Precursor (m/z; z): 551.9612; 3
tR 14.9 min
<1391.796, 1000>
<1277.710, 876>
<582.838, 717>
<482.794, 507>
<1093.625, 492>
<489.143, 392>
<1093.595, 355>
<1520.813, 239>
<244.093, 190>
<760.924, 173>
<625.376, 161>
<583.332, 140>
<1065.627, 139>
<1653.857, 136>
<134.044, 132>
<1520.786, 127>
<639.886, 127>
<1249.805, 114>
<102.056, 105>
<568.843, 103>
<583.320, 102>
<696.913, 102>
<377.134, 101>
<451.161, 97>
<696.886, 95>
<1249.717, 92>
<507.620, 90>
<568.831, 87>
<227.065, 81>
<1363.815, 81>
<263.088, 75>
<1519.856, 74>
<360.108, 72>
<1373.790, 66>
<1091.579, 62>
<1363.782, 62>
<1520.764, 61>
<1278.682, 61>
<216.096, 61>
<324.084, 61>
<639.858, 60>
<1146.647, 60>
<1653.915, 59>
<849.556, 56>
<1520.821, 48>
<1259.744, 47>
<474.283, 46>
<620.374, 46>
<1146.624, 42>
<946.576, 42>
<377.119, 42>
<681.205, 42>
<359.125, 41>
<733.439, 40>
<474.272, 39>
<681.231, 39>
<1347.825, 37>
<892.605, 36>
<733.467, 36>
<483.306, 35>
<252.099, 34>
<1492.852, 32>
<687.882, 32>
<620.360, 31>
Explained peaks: 102.056 -> immonium E | 134.044 -> y1+ | 216.096 -> internal-NE-CO | 244.093 -> internal-NE | 263.088 -> y2+ | 359.125 -> y3-H2O+ | 360.108 -> y3-NH3+ | 377.134 -> y3+ | 474.272 -> b8-NH3++ | 482.794 -> b8++ | 582.838 -> b10++ | 583.332 -> b10++ M+1 | 620.360 -> b5-NH3+ | 687.882 -> b12-NH3++ | 733.439 -> b6-NH3+ | 760.924 -> b13++ | 849.556 -> b7+ | 946.576 -> b8-H2O+ | 1065.627 -> a9+ | 1093.625 -> b9+ | 1146.647 -> b10-H2O+ | 1259.744 -> b11-H2O+ | 1363.782 -> a12+ | 1373.790 -> b12-H2O+ | 1391.796 -> b12+ | 1492.852 -> a13+ | 1520.821 -> b13+ | 1653.857 -> parent+
Proposed peptide: RPNRLIVDEAINED (confidence 0.99)
PTMs: none
Chemical formula: C69H116N22O25
Backbone bonds with an ion: 7 of 13
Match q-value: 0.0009
Protein: Transitional endoplasmic reticulum ATPase (VCP, P55072)
Measured neutral mass: 1652.862 Da
Order not shown by the fragments: R1-V7

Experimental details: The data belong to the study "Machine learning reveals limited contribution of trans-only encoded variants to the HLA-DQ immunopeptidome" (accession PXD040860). The sample was prepared from Homo sapiens. Recorded for this sample: run type: fraction series; strain: IHW09063; material: HLA-homozygous B lymphoblastoid cells; medium: RPMI with 15% fetal bovine serum and sodium pyruvate; extract: HLA-DQ-bound peptides (SPVL3 antibody affinity eluate); fraction: RP-HPLC fraction 20. The samples were not digested with a protease. Mass spectrometer: TripleTOF 5600.